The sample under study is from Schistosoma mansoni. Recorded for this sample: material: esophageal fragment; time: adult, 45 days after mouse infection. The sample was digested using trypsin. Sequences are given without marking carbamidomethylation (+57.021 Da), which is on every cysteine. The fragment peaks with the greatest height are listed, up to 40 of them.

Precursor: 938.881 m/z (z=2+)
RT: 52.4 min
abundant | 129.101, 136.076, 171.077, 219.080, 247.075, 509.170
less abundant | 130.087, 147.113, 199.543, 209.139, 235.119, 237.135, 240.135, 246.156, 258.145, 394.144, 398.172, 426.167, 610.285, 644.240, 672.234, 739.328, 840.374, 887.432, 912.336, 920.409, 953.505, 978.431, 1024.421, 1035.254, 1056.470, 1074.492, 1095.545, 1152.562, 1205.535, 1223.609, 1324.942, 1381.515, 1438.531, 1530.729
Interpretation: DMFDYMHPTENGYEK - very strong, 99%
Mods: none; Theoretical neutral mass: 1875.7444 Da; Explained intensity: 68%; Backbone bonds with an ion: 11 of 14; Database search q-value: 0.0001; Protein: Putative platelet-activating factor acetylhydrolase ib (A0A3Q0KHP9); Protein's organism: Schistosoma mansoni; Observed mass: 1875.747 Da
What each peak is: y1-H2O at 129.101 | y1-NH3 at 130.087 | imm. Y at 136.076 | y1 at 147.113 | a2 at 219.080 | int HP at 235.119 | b2 at 247.075 | y2-H2O at 258.145 | b3 at 394.144 | int FDY at 426.167 | b4 at 509.170 | y5 at 610.285 | a5 at 644.240 | b5 at 672.234 | y6 at 739.328 | y7 at 840.374 | y8-NH3 at 920.409 | y9-H2O at 1056.470 | y9 at 1074.492 | y10 at 1205.535 | b11 at 1381.515 | b12 at 1438.531